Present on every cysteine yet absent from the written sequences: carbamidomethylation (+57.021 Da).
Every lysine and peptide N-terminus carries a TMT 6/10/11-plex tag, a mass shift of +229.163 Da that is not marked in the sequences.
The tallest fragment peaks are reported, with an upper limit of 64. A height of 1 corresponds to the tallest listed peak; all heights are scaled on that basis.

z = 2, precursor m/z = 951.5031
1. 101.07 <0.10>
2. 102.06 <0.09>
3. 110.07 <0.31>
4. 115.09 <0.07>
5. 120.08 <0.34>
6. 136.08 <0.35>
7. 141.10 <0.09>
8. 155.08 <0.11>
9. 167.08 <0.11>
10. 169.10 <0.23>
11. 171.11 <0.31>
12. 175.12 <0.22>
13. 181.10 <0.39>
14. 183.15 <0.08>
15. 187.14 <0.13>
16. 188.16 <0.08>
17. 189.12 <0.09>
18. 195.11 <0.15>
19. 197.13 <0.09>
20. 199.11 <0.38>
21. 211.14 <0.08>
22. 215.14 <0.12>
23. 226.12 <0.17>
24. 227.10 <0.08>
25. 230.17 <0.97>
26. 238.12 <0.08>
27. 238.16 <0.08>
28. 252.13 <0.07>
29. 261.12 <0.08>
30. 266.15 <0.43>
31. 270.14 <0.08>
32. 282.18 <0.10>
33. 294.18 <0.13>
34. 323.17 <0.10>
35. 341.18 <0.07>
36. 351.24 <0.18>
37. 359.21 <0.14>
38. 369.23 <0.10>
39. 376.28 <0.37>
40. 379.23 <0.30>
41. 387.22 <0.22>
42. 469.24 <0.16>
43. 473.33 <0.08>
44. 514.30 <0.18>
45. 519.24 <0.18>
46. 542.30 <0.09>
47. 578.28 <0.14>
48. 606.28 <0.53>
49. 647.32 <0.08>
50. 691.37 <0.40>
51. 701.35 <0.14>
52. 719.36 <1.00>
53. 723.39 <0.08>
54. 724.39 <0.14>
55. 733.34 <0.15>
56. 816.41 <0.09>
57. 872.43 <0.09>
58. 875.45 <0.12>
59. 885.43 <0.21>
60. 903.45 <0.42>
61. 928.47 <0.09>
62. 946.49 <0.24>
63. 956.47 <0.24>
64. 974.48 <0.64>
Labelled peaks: b4+ 719.36 | cleaved tag 230.17 | b7+ 974.48 | b3+ 606.28 | internal-APP 266.15 | b6+ 903.45 | a4+ 691.37 | imm. Y 136.08 | y2-H2O+ 171.11 | internal-PPAL 379.23 | a7+ 946.49 | b7-H2O+ 956.47 | y4+ 387.22 | b6-H2O+ 885.43 | b2+ 519.24 | a3+ 578.28 | b1+ 359.21 | b4-H2O+ 701.35 | a6+ 875.45 | internal-PAL 282.18 | imm. E 102.06 | internal-PPALY 542.30 | b5+ 816.41 | y2+ 189.12
Peptide: ECSLPSAPPALYPTLG
Confidence in the match: 0.99
Monoisotopic mass: 1900.9807 Da
Bond coverage: 9 of 15
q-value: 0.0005
Source protein: Transcription cofactor vestigial-like protein 2 (Vgll2, Q8BGW8)
Residues: 307-322
Species: Mus musculus
Precursor neutral mass: 1900.992 Da

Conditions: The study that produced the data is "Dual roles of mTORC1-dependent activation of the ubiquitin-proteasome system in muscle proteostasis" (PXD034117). Species sampled: Mus musculus. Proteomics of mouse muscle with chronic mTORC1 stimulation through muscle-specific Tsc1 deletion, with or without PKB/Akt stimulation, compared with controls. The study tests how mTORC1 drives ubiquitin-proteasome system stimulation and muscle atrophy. Cleavage enzyme: trypsin. Data acquired on Q Exactive HF.